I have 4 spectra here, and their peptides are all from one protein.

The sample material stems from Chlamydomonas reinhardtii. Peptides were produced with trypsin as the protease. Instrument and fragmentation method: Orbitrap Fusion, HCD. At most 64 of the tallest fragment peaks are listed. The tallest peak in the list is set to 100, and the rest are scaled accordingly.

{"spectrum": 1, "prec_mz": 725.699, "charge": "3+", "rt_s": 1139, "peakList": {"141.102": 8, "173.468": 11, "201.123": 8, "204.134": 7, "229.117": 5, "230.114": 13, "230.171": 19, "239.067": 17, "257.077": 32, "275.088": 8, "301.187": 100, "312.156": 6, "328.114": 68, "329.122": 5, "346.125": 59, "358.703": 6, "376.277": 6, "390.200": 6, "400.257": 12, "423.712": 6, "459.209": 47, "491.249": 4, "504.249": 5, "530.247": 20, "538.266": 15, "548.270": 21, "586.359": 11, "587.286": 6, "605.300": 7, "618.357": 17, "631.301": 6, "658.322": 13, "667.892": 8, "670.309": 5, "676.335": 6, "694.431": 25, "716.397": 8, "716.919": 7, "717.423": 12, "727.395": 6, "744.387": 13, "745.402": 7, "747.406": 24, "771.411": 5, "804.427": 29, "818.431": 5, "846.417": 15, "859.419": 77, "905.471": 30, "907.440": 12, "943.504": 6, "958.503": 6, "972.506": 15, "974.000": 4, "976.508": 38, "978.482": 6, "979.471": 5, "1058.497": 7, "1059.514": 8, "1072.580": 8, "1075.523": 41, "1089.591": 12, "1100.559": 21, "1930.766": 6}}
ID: [TMT6plex]-C[Carbamidomethyl]TGPVDLQPAC[Carbamidomethyl]C[Carbamidomethyl]K[TMT6plex]PN
Estimated probability: 99%
Close rivals: none
What each peak is:
y2: 230.11
whole tag: 230.17
internal-PVD: 312.16
b1: 390.20
b2: 491.25
y7²⁺: 538.27
b3: 548.27
a5: 716.40
b5: 744.39
y4: 747.41
internal-PAC[Carbamidomethyl]C[Carbamidomethyl]K[TMT6plex]: 846.42
b6: 859.42
y5: 907.44
b7: 972.51
y6: 978.48
y7-NH3: 1058.50
y7: 1075.52
b8: 1100.56

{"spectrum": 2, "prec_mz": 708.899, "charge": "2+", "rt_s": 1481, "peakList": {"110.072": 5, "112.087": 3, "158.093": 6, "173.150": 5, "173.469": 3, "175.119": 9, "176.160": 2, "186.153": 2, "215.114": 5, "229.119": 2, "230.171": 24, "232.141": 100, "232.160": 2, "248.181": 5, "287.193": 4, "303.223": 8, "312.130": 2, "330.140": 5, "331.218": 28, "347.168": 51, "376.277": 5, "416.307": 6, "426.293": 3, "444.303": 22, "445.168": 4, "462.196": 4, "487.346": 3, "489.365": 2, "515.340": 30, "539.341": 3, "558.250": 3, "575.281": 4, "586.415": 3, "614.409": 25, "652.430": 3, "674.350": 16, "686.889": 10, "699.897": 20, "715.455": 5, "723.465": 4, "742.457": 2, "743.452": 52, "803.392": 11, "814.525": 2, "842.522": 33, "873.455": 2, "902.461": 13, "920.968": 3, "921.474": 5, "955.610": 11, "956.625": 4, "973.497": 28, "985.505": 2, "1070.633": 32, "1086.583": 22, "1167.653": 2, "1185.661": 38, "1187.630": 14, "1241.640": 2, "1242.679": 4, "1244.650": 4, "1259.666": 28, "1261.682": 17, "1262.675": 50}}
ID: [TMT6plex]-TIAVEVLDN[Deamidated]GR
Estimated probability: 99%
Close rivals: none
What each peak is:
imm R-NH3: 112.09
y1-NH3: 158.09
y1: 175.12
y2-NH3: 215.11
internal-VE: 229.12
whole tag: 230.17
y2: 232.14
a1: 303.22
y3-NH3: 330.14
b1: 331.22
y3: 347.17
a2: 416.31
b2-H2O: 426.29
b2: 444.30
y4-NH3: 445.17
y4: 462.20
a3: 487.35
b3: 515.34
y5-NH3: 558.25
y5: 575.28
a4: 586.42
b4: 614.41
y6: 674.35
prec-H2O²⁺: 699.90
a5: 715.46
b5: 743.45
y7: 803.39
a6: 814.53
b6: 842.52
y8: 902.46
b7: 955.61
y9: 973.50
b8: 1070.63
y10: 1086.58
b9-H2O: 1167.65
b9: 1185.66
b10: 1242.68

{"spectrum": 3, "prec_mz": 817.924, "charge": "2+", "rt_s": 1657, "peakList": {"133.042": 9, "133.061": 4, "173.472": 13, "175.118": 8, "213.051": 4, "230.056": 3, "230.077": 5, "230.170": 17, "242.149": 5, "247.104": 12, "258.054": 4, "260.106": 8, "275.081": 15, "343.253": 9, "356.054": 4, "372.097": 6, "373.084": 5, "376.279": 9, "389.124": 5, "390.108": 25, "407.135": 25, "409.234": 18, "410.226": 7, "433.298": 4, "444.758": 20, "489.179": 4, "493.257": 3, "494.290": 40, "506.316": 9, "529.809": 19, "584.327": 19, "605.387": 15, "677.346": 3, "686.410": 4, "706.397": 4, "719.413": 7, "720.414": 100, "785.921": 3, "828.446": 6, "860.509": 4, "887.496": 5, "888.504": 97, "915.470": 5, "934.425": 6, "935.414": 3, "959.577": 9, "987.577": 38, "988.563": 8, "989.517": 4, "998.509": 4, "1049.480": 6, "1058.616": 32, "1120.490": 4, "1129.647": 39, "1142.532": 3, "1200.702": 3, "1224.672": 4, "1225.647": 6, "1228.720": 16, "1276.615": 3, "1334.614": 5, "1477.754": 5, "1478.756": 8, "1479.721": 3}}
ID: [TMT6plex]-LYVDPAVAAVC[Carbamidomethyl]NN
Estimated probability: 99%
Close rivals: none
What each peak is:
imm C(cam): 133.04
y1: 133.06
y2-NH3: 230.08
whole tag: 230.17
internal-AVA: 242.15
y2: 247.10
internal-VC[Carbamidomethyl]: 260.11
internal-C[Carbamidomethyl]N: 275.08
b1: 343.25
y3-H2O: 389.12
y3-NH3: 390.11
y3: 407.14
y4-NH3: 489.18
b2: 506.32
b3: 605.39
b4: 720.41
a6: 860.51
b6: 888.50
a7: 959.58
b7: 987.58
b8: 1058.62
b9: 1129.65
b10: 1228.72

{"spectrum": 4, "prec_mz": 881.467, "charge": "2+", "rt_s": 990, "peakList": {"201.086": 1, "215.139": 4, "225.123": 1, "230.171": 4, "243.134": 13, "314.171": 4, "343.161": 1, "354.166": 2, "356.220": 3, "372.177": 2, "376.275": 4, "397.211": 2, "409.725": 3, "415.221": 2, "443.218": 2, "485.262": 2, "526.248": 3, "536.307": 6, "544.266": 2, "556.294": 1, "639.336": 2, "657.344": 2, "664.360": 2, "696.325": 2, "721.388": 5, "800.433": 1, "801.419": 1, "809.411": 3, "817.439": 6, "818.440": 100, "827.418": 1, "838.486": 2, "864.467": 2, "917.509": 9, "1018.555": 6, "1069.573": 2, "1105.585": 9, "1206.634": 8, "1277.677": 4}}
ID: IELEATSTVPGQC[Carbamidomethyl]K[TMT6plex]
Estimated probability: 99%
Close rivals: none
What each peak is:
internal-EA: 201.09
a2: 215.14
b2-H2O: 225.12
whole tag: 230.17
b2: 243.13
internal-LEA: 314.17
internal-ELE-H2O: 354.17
b3: 356.22
internal-ELE: 372.18
y1: 376.28
internal-LEAT: 415.22
b4: 485.26
y2: 536.31
b5: 556.29
y10²⁺: 639.34
b6: 657.34
y3: 664.36
y4: 721.39
y5-NH3: 801.42
y5: 818.44
b8-H2O: 827.42
y6: 917.51
y7: 1018.56
y8: 1105.59
y9: 1206.63
y10: 1277.68

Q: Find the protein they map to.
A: Pherophorin-C3 protein (CHLRE_06g278162v5, Q3HTK4).

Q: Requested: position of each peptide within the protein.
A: CTGPVDLQPACCKPN (83-97), TIAVEVLDNGR (127-137), LYVDPAVAAVCNN (317-329), IELEATSTVPGQCK (341-354).

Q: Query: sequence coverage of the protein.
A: Residue count: 53 covered of 443 total (12%).